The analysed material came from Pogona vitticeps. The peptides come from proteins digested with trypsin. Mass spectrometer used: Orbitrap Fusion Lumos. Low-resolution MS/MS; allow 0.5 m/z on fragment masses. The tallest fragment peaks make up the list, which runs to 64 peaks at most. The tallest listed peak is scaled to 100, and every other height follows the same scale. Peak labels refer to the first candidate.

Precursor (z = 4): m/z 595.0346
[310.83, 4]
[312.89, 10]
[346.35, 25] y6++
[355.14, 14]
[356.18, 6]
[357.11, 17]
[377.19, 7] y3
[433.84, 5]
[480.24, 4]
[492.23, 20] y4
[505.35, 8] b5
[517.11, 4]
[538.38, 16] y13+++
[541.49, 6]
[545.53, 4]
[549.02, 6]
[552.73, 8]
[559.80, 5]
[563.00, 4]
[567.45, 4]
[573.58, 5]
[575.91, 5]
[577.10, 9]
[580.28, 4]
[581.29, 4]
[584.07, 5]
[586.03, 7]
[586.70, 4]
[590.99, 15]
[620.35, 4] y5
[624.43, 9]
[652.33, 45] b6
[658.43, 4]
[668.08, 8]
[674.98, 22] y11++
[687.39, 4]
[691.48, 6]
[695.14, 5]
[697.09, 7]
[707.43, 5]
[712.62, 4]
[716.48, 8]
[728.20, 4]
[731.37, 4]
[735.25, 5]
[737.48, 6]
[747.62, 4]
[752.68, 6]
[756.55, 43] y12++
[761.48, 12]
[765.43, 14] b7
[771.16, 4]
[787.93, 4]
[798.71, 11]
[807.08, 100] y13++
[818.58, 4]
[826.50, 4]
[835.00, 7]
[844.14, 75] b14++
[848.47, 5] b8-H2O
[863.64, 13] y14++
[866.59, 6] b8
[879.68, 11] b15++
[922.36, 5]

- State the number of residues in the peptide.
  The peptide is 20 residues long.

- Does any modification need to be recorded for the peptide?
  Yes. Modification(s): carbamidomethylation on C10.

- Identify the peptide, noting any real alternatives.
  SRGFGFITYC[Carbamidomethyl]RPEDAKDAMR
Estimated confidence: 0.99

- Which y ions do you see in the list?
  y3, y4, y5, y6, y11, y12, y13 and y14.